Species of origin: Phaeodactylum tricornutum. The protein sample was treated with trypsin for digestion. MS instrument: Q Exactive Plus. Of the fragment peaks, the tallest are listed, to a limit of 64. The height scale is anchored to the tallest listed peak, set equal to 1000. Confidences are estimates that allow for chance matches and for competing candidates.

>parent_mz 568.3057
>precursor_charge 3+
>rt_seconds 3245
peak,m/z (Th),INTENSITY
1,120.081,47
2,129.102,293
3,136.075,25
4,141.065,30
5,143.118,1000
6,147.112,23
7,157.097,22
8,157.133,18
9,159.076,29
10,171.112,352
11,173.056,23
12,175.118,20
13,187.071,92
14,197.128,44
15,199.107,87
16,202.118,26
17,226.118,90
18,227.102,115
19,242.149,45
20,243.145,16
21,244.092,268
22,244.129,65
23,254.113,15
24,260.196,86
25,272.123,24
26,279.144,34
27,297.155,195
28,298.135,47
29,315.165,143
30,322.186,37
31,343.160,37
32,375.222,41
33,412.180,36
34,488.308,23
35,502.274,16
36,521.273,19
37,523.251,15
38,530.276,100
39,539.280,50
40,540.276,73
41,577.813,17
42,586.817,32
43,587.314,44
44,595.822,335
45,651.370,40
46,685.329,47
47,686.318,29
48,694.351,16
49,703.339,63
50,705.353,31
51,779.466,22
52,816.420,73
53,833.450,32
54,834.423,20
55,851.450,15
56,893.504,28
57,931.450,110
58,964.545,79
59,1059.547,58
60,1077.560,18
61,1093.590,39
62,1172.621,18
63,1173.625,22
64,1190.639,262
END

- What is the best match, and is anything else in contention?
  GLADGVPEANKYLDKL [99%]

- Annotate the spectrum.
  129.102 is int GV-CO | 136.075 is imm. Y | 143.118 is a2 | 157.097 is int GV | 159.076 is int AD-CO | 171.112 is b2 | 173.056 is int DG | 187.071 is int AD | 197.128 is int VP | 199.107 is int PE-CO | 227.102 is int PE | 242.149 is b3 | 243.145 is int NK | 244.092 is int ADG | 244.129 is int DK | 260.196 is y2 | 272.123 is int DGV | 343.160 is int ADGV | 375.222 is y3 | 412.180 is int PEAN | 488.308 is y4 | 540.276 is int PEANK | 586.817 is y10-H2O++ | 587.314 is y10-NH3++ | 595.822 is y10++ | 651.370 is y5 | 703.339 is int PEANKY | 779.466 is y6 | 893.504 is y7 | 964.545 is y8 | 1093.590 is y9 | 1172.621 is y10-H2O | 1173.625 is y10-H2O isotope | 1190.639 is y10

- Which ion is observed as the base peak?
  Identity of m/z 143.118: a2 - the first 2 residues (GL), charge 1+, minus CO.

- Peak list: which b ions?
  b2 and b3.

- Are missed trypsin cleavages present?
  2 missed, following K11 and K15.

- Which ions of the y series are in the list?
  y2, y3, y4, y5, y6, y7, y8, y9 and y10.